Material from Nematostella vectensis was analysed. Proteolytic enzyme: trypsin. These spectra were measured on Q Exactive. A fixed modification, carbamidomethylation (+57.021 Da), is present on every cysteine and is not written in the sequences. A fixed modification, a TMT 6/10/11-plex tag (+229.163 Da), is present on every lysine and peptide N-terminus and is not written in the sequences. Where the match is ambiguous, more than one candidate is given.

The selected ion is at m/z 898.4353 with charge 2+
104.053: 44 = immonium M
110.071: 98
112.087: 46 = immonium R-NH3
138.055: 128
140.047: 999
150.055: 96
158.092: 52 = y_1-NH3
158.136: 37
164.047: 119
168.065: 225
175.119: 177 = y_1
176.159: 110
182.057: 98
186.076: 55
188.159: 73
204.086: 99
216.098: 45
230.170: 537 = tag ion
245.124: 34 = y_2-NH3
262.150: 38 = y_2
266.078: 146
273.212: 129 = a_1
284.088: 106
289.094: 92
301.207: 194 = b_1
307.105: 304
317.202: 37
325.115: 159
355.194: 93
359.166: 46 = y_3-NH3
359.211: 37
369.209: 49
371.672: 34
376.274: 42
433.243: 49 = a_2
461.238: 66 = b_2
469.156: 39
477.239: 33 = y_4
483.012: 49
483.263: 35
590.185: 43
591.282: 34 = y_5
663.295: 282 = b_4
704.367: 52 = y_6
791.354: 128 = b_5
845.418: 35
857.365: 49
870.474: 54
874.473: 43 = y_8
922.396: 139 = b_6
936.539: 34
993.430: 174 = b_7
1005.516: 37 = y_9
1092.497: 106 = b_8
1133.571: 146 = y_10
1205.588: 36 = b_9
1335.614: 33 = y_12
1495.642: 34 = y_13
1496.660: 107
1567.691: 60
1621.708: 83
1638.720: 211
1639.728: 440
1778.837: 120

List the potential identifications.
{"ACSDQMAVLNTNSR": 0.99}